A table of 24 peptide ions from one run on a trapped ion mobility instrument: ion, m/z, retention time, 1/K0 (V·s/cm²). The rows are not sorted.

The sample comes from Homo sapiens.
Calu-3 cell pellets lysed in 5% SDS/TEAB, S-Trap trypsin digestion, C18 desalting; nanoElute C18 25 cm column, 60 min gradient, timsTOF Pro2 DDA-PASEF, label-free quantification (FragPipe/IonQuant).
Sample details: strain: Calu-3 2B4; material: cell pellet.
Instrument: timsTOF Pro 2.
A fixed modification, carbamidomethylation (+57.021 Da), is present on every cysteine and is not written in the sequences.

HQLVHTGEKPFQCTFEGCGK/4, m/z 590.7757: 21.7 min, 1/K0 0.900
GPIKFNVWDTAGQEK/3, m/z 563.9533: 35.6 min, 1/K0 0.814
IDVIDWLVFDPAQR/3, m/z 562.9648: 55.1 min, 1/K0 0.863
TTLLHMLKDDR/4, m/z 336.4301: 25.4 min, 1/K0 0.715
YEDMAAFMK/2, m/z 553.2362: 34.0 min, 1/K0 0.884
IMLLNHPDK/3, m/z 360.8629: 21.0 min, 1/K0 0.734
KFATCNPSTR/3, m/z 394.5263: 9.6 min, 1/K0 0.745
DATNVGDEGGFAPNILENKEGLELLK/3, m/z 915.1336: 47.5 min, 1/K0 1.026
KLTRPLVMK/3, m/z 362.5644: 12.7 min, 1/K0 0.739
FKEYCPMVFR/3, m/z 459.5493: 31.2 min, 1/K0 0.785
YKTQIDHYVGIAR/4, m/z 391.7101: 23.3 min, 1/K0 0.806
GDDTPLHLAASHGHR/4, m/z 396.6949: 14.4 min, 1/K0 0.713
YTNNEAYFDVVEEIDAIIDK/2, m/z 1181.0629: 57.4 min, 1/K0 1.312
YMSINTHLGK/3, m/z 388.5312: 22.3 min, 1/K0 0.731
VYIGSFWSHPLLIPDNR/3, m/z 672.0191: 47.7 min, 1/K0 0.932
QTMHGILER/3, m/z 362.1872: 16.6 min, 1/K0 0.758
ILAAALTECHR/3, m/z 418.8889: 22.4 min, 1/K0 0.776
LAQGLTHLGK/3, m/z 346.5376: 17.8 min, 1/K0 0.709
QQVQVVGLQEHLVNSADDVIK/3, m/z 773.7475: 40.5 min, 1/K0 0.985
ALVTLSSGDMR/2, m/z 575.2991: 30.1 min, 1/K0 0.902
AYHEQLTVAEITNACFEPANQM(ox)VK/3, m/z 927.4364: 39.1 min, 1/K0 1.035
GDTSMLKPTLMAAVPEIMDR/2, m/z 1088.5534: 46.6 min, 1/K0 1.279
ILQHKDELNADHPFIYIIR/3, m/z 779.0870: 36.7 min, 1/K0 1.047
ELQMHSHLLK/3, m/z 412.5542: 17.1 min, 1/K0 0.718